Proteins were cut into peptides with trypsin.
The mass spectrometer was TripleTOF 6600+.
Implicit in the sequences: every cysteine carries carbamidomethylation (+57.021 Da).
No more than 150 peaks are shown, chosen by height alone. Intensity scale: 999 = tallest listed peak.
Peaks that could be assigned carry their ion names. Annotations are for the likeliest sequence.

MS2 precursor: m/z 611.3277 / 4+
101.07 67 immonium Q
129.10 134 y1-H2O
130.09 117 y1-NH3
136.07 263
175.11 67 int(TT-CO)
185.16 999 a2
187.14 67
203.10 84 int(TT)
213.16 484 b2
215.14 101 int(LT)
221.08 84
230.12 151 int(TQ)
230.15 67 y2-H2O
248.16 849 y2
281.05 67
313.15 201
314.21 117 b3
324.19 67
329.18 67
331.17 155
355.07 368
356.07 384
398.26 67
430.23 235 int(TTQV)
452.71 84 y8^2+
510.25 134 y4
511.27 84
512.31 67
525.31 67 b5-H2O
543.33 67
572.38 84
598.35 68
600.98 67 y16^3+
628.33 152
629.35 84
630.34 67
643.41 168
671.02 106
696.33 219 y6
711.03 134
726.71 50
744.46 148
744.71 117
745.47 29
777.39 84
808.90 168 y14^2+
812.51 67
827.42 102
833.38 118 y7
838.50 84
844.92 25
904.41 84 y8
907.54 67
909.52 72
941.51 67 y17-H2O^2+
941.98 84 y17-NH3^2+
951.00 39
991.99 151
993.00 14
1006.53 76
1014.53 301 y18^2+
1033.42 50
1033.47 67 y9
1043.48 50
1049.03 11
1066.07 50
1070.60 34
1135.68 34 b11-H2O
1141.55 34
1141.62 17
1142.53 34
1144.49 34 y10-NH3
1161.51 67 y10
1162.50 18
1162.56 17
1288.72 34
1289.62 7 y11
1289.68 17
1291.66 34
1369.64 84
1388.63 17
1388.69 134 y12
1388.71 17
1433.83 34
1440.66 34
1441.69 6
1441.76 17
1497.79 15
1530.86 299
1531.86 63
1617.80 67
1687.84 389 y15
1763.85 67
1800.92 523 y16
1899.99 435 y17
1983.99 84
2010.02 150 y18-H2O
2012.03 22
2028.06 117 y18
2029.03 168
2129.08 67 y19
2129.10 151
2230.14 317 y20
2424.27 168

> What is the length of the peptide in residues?
Residue count: 22.

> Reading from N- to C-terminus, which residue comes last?
Lysine, symbol K.

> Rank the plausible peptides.
VLTTQVLADIVKQEAHGEFDTK
Conf.: 0.99